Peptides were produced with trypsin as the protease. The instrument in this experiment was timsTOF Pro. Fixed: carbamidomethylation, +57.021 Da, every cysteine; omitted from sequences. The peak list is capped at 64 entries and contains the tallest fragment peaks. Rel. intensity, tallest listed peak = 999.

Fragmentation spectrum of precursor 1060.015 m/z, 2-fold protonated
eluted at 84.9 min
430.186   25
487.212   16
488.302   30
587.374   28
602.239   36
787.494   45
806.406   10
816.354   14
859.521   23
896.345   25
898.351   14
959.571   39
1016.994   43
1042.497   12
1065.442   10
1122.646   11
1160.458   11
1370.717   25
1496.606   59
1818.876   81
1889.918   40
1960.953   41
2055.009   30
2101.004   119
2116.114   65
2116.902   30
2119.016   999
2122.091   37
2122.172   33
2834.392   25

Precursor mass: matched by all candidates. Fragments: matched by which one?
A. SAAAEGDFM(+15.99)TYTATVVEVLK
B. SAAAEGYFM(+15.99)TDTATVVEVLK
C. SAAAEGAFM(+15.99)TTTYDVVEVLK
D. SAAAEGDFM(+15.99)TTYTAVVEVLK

Final answer: A, SAAAEGDFM(+15.99)TYTATVVEVLK. The matched b and y ions number 14 for A, 10 for B, 7 for C and 11 for D.

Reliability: secure, 99%
Ions assigned: prec 2119.016; y(16) 1818.876; y(7) 787.494; y(18) 1960.953; y(17) 1889.918; y(9) 959.571; b(7) 602.239; y(4) 488.302; y(5) 587.374; b(9) 896.345; y(12) 1370.717; b(5) 430.186; b(6) 487.212; y(10) 1122.646; b(11) 1160.458